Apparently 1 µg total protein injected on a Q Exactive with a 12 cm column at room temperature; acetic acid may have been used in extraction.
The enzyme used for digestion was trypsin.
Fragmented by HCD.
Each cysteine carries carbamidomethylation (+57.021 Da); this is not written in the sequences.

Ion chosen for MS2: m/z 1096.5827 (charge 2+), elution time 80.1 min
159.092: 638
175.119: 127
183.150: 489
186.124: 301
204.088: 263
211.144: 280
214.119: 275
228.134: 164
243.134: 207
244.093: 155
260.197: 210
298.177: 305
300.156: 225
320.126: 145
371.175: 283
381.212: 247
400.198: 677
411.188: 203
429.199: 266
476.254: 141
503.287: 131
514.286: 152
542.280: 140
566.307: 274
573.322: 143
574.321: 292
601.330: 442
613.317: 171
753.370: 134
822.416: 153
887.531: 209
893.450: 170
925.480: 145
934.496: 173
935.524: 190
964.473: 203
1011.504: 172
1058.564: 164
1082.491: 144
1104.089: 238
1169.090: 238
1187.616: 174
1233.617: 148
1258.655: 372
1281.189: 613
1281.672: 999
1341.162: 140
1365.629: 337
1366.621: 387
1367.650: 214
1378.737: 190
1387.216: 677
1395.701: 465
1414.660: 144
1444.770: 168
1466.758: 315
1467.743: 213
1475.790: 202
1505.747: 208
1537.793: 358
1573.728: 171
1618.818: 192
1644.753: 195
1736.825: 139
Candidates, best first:
#1 LEGELLAAHAELEEIANELK [0.99]
Precursor mass error: +6.2 ppm
Intensity explained: 27%
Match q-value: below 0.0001
Residues whose order the peaks leave open: L1-E2, L12-E14, N17-E18, L19-K20
Explained peaks: b2+ at 243.134; y2+ at 260.197; b3+ at 300.156; b4-H2O+ at 411.188; b4+ at 429.199; y4+ at 503.287; a5+ at 514.286; b5+ at 542.280; y5+ at 574.321; b14++ at 753.370; b17-H2O++ at 893.450; b9+ at 934.496; y9+ at 1058.564; y10+ at 1187.616; y11+ at 1258.655; y12+ at 1395.701; y13+ at 1466.758; b14+ at 1505.747; y14+ at 1537.793; b15+ at 1618.818